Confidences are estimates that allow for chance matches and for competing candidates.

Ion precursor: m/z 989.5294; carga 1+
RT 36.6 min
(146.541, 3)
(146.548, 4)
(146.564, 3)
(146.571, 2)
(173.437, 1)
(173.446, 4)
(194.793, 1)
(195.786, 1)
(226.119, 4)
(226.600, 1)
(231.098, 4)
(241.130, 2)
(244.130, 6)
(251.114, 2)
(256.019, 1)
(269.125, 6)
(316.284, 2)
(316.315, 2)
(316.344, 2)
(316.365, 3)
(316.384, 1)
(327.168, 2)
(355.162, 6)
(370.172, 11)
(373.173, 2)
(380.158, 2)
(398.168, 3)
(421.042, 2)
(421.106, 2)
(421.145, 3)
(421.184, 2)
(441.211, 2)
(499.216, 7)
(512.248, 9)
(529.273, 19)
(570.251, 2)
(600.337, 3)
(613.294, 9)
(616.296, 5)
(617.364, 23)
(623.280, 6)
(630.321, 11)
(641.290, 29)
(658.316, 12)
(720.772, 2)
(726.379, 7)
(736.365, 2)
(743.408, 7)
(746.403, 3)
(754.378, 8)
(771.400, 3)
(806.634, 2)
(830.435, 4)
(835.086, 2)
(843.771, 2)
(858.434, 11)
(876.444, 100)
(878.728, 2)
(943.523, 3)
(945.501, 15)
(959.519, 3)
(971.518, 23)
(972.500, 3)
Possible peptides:
#1 AATEREISL (prob. 95%)
Mods: none | Chemical formula: C41H72N12O16 | Calculated mass: 988.5189 Da | Mass error: +3.2 ppm | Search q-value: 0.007 | From protein: Butyrophilin subfamily 3 member A2 (BTN3A2, P78410) | Location: 296-304 | Protein's organism: Homo sapiens | Stretches of unproven order: A1-T3
Peaks accounted for:
m/z 244.13: b3
m/z 355.16: b4-H2O
m/z 373.17: b4
m/z 512.25: b5-NH3
m/z 529.27: b5
m/z 600.34: y5-NH3
m/z 617.36: y5
m/z 630.32: a6
m/z 641.29: b6-NH3
m/z 658.32: b6
m/z 743.41: a7
m/z 746.40: y6
m/z 754.38: b7-NH3
m/z 771.40: b7
m/z 830.44: y7-NH3
m/z 858.43: b8
m/z 971.52: precursor-H2O
m/z 972.50: precursor-NH3

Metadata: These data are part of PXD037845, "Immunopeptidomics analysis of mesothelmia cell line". Origin (species): Homo sapiens. The workflow contained no protease digestion step. Spectrometer: Orbitrap Fusion.